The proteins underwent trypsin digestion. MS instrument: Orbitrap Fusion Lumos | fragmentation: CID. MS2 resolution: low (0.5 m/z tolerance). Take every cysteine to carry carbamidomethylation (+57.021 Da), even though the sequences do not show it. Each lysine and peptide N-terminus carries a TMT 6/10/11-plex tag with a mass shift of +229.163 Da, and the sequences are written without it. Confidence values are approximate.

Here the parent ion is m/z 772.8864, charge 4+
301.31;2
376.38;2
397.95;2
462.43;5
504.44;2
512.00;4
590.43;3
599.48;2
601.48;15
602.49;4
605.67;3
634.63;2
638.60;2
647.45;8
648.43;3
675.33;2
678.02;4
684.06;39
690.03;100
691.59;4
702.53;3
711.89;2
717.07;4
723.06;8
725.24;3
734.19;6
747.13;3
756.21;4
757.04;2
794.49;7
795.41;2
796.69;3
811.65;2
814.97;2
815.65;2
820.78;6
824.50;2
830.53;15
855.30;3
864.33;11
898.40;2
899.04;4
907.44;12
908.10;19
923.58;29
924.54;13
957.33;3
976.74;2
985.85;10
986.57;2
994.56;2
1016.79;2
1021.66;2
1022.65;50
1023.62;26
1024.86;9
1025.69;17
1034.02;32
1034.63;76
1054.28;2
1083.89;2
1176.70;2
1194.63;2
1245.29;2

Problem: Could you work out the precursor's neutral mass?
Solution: That works out to 3087.516 Da: (m/z − 1.00728) × 4.

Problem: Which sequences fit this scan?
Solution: QTMGFEVPGVSSEENGHSFHTPQK, high

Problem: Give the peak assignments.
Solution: y1 (376.38); y2 (504.44); b3 (590.43); y3 (601.48); y3 M+1 (602.49); b4 (647.45); b4 M+1 (648.43); y17(3+) (690.03); y10(2+) (691.59); y4 (702.53); b5 (794.49); b5 M+1 (795.41); y12(2+) (820.78); b21(3+) (830.53); y13(2+) (864.33); y14(2+) (907.44); b6 (923.58); b6 M+1 (924.54); y15(2+) (957.33); y16(2+) (985.85); b7 (1022.65); b7 M+1 (1023.62); y17(2+) (1034.02); y18(2+) (1083.89); b9 (1176.70)

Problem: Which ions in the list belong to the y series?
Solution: y1, y2, y3, y4, y10, y12, y13, y14, y15, y16, y17 and y18.

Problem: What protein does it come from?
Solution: HBS1-like protein (HBS1L, Q9Y450), residues 172 to 195.

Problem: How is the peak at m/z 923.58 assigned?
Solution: m/z 923.58: b6, the first 6 residues (QTMGFE), charge 1+.